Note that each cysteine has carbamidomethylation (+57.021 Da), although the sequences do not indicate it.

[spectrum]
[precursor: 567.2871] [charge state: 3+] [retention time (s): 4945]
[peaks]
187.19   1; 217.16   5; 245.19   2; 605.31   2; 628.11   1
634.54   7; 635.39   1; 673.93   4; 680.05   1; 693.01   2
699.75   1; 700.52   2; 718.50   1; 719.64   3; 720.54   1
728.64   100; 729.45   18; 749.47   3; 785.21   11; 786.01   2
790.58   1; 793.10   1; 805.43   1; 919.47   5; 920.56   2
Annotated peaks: 634.54: y12++, 728.64: y14++ +GM, 785.21: y15++ +I, 245.19: b2 +MI, 719.64: y14-H2O++, 217.16: a2
Ranked matches:
- MIGMTLVTHQTGPEGK (prob. 90%)
PTMs: none
Molecular formula: C72H122N20O23S2
Calculated mass: 1698.8433 Da
Error: -2.3 ppm
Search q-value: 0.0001
From protein: Succinate--CoA ligase [ADP-forming] subunit beta (sucC, Q6MGW1)
Residues: 76-91
Taxon: Bdellovibrio bacteriovorus
Observed mass: 1698.839 Da

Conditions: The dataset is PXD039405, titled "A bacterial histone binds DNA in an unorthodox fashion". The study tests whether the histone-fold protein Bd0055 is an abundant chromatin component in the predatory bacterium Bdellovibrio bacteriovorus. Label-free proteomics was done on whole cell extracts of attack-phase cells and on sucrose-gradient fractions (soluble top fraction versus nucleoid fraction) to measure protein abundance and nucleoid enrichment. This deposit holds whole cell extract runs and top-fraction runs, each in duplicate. Recorded for this sample: organism: Bdellovibrio bacteriovorus; material: cells; extract: sucrose gradient top fraction (soluble cytosolic proteins); method: LTQ Orbitrap Velos, CID, 120 min stepped gradient. Digestion of the proteins employed trypsin. Tandem mass spectra were obtained by CID. Fragment masses are of low resolution, good to about 0.5 m/z.